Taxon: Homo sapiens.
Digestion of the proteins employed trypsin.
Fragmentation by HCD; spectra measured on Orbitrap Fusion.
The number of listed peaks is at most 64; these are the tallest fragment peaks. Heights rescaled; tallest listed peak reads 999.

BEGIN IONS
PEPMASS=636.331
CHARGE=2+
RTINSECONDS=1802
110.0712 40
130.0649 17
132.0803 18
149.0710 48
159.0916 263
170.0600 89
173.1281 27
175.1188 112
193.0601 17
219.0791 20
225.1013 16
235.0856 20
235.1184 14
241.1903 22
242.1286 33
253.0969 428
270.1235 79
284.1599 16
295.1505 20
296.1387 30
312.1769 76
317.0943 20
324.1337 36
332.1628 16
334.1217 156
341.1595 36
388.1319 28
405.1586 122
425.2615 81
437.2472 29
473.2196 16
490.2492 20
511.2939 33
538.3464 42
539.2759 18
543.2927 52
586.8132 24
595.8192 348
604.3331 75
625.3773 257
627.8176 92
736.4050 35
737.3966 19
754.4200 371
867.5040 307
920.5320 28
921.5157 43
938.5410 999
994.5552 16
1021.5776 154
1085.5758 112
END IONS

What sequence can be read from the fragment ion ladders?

Given a precursor m/z of 636.331 and a charge of 2+, the neutral mass equals 1270.647 Da.

y series (read from the C-terminus; start 19.018, water plus a proton):
y1 175.1188: +156.1010 = R
y2 312.1769: +137.0581 = H
y3 425.2615: +113.0846 = L/I
y4 538.3464: +113.0849 = L/I
y5 625.3773: +87.0309 = S
y6 754.4200: +129.0427 = E
y7 867.5040: +113.0840 = L/I
y8 938.5410: +71.0370 = A
y9 1085.5758: +147.0348 = M(+15.99)
The last y ion falls 186.08 short of MH+, which corresponds to W

b series, reading in from the N-terminus, initial value a proton (1.007):
b2 334.1217: +333.1144 = possibly M(+15.99) + W
b3 405.1586: +71.0369 = A

With a calculated mass of 1270.649 Da, WM(ox)ALESILHR is the matched peptide. These steps cannot tell L from I.

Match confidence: secure, 99%
Peak identities:
938.5410: y8
754.4200: y6
867.5040: y7
159.0916: imm(W)
625.3773: y5
334.1217: b2
1021.5776: y9-CH4SO
405.1586: b3
1085.5758: y9
175.1188: y1
627.8176: precursor-NH3^2
425.2615: y3
270.1235: b2-CH4SO
312.1769: y2
604.3331: precursor-CH4SO^2
543.2927: y9^2
921.5157: y8-NH3
538.3464: y4
110.0712: imm(H)
341.1595: b3-CH4SO
736.4050: y6-H2O
511.2939: y9-CH4SO^2
920.5320: y8-H2O
295.1505: y2-NH3
219.0791: internal M(ox)A
737.3966: y6-NH3
332.1628: internal M(ox)AL